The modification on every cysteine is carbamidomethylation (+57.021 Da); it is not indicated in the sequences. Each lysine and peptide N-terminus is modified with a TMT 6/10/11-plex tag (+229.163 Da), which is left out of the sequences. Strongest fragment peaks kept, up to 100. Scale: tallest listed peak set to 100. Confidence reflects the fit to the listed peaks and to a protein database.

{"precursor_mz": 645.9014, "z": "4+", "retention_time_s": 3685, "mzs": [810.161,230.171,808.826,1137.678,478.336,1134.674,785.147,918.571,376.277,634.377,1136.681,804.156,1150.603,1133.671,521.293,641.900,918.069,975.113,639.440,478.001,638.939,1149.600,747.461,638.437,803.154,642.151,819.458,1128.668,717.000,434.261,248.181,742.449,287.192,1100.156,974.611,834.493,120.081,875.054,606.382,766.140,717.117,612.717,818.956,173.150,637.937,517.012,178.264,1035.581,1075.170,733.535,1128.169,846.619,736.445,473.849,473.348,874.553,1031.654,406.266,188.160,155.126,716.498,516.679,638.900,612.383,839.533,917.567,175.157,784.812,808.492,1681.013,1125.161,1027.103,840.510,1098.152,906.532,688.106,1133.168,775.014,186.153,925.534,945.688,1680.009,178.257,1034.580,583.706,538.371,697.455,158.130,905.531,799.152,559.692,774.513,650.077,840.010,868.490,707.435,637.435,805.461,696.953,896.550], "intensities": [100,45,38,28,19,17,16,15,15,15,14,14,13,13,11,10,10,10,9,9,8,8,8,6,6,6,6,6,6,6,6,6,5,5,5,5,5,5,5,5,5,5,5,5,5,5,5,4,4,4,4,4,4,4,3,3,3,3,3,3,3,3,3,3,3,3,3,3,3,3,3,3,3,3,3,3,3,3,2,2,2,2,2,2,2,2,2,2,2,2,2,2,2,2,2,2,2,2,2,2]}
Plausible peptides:
1) GFSLLSAEDKEVLKK: firm, 99%
Modifications: only the fixed ones
Theoretical neutral mass: 2579.5710 Da
Intensity explained: 24%
Bonds covered: 13 of 14
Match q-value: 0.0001
Precursor neutral mass: 2579.576 Da
Order not fixed by the main ion series: K10-E11
Assigned peaks: 120.081 is Imm-F, 230.171 is intact tag, 287.192 is b1, 376.277 is y1, 406.266 is a2, 434.261 is b2, 473.348 is y4++, 473.849 is y4++ M+1, 478.001 is y6+++, 521.293 is b3, 606.382 is a4, 634.377 is b4, 716.498 is y6++, 733.535 is y2, 747.461 is b5, 834.493 is b6, 846.619 is y3, 905.531 is b7, 906.532 is b7 M+1, 917.567 is y10++, 945.688 is y4, 1034.580 is b8, 1149.600 is b9

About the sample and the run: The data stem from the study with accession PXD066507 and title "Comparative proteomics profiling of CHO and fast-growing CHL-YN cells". Sample origin: Cricetulus griseus. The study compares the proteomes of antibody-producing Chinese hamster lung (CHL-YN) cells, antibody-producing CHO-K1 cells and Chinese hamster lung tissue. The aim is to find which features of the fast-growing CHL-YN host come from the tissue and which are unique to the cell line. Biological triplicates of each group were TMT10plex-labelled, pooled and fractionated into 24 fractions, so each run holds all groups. Experimental condition: tmt channels: CHO-K1-IgG cells, CHL-YN-IgG cells, lung tissue (triplicates); fraction: 24. The digesting enzyme was trypsin. These are HCD spectra acquired on Orbitrap Fusion Lumos.